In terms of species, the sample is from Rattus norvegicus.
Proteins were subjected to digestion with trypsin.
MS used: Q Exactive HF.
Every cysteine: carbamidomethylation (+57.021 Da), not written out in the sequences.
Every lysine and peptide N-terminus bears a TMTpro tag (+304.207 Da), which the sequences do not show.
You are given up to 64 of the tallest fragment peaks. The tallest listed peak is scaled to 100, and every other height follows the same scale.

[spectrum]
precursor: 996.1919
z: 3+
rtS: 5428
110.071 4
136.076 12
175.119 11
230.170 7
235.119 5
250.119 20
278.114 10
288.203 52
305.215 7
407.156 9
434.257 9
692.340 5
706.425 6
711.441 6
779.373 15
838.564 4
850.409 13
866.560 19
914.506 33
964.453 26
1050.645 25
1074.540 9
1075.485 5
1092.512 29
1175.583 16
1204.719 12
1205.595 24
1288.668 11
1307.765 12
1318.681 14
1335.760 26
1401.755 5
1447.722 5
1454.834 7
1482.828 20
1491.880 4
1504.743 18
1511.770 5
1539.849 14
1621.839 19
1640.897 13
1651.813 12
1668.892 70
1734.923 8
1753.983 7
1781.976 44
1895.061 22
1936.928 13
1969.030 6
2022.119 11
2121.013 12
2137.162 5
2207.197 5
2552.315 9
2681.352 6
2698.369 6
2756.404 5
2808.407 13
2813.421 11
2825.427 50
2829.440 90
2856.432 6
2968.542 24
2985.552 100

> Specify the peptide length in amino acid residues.
The peptide is 22 residues long.

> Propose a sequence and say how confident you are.
EKPSPGMFGELLQNASTMGDLR [almost certain]

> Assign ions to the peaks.
175.119 y1 | 288.203 y2 | 305.215 cleaved tag | 434.257 b1 | 692.340 y6 | 779.373 y7 | 838.564 a2 | 850.409 y8 | 866.560 b2 | 964.453 y9 | 1050.645 b4 | 1075.485 y10-NH3 | 1092.512 y10 | 1204.719 b6 | 1205.595 y11 | 1307.765 a7 | 1318.681 y12 | 1335.760 b7 | 1447.722 y13 | 1454.834 a8 | 1482.828 b8 | 1504.743 y14 | 1539.849 b9 | 1640.897 a10 | 1651.813 y15 | 1668.892 b10 | 1753.983 a11 | 1781.976 b11 | 1895.061 b12 | 1936.928 y18 | 2121.013 y20 | 2137.162 b14 | 2681.352 b20-H2O

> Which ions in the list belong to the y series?
y1, y2, y6, y7, y8, y9, y10, y11, y12, y13, y14, y15, y18 and y20.

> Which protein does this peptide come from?
Ubiquitin carboxyl-terminal hydrolase 54 (Usp54, Q6IE24), residues 202 to 223.